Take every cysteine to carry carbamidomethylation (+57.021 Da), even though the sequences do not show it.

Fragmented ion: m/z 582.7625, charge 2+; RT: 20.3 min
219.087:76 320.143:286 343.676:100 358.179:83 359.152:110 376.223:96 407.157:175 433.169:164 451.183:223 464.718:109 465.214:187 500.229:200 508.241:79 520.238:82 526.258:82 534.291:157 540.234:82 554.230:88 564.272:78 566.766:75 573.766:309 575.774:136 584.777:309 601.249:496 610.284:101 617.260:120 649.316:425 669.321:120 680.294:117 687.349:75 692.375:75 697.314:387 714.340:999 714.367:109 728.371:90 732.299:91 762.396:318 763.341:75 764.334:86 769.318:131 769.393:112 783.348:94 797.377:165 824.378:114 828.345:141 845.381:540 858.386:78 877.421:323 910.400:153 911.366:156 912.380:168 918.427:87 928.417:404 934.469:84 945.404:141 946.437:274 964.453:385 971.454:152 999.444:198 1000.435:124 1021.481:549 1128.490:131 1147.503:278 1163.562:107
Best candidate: DDKNQIMTAE [near certain]
Molecular formula: C46H77N13O20S
Monoisotopic mass: 1163.5129 Da
Precursor mass error: -2.1 ppm
Protein: LPS-assembly protein LptD (lptD, A0A0H3CA88)
Precursor neutral mass: 1163.510 Da
Termini: one end was not made by the enzyme
Fragment annotation: y3 (320.14), b3 (359.15), y4-H2O (433.17), y4 (451.18), b8-H2O(2+) (464.72), b8-NH3(2+) (465.21), b9-H2O(2+) (500.23), y5 (564.27), precursor-H2O(2+) (573.77), b5 (601.25), b6-NH3 (697.31), b6 (714.34), b7-NH3 (828.35), b7 (845.38), a8 (918.43), b8-H2O (928.42), y8 (934.47), b8 (946.44), b9-H2O (999.44), b9-NH3 (1000.44)

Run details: Source species: Caulobacter vibrioides NA1000. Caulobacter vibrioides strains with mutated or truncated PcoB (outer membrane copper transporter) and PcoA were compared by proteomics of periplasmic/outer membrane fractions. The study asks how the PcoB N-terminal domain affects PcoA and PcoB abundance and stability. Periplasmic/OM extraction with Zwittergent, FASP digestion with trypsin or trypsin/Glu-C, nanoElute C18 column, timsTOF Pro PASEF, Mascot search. Conditions of this sample: strain: NA1000; medium: PYE. Peptides were generated by digestion with trypsin. MS instrument: timsTOF Pro.